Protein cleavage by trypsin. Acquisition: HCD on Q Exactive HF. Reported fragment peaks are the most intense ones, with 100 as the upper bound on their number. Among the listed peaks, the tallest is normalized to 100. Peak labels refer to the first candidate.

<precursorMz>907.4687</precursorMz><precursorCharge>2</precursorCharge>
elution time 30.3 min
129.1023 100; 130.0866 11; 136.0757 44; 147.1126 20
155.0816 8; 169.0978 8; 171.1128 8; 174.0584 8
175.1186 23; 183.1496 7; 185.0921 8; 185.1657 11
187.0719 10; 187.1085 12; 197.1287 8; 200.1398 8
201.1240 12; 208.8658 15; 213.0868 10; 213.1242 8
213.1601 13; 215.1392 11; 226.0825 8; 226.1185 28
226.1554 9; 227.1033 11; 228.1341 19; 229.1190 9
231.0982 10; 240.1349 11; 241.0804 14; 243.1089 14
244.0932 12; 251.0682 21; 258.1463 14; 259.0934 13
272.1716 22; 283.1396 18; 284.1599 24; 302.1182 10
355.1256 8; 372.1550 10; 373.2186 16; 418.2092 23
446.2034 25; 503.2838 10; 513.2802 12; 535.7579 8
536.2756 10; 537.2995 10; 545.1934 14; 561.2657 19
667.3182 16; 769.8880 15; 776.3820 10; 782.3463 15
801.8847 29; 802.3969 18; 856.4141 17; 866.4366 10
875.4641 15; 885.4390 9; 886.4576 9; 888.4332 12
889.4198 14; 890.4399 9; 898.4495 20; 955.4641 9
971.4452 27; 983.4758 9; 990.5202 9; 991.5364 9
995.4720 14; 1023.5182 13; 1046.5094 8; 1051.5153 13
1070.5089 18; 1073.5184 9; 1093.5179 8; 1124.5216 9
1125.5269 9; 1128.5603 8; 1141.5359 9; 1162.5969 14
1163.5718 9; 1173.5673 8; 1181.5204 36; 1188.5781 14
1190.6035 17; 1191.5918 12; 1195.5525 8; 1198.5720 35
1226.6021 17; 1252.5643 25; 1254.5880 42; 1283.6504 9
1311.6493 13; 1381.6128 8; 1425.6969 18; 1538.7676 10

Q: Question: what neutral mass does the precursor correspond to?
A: (m/z − 1.00728) × 2 = 1812.923 Da.

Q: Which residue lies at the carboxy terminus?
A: K, lysine.

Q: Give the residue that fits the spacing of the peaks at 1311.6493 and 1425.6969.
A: The distance between the peaks is 114.0476, which fits the residue mass of asparagine (N), 114.0429.

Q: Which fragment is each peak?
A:
147.11	y1
503.28	y4
513.28	b4
856.41	b7
971.45	b8
1070.51	b9
535.76	b9++
1198.57	b10
1311.65	b11
1425.70	b12
1538.77	b13
769.89	b13++
129.10	y1-H2O
130.09	y1-NH3
258.15	y2-H2O
1283.65	y11-H2O
1181.52	b10-NH3
898.45	parent-H2O++

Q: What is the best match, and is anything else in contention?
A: RLQDEVDDVQLNLEK
Confidence: 99%

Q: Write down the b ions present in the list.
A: b4, b7, b8, b9, b10, b11, b12 and b13.

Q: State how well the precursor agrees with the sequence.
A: The error is +0.6 ppm relative to the theoretical m/z of 907.4682.

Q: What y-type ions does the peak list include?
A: y1 and y4.

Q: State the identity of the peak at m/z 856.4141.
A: The peak at m/z 856.4141 is b7: the first 7 residues (RLQDEVD), charge 1+.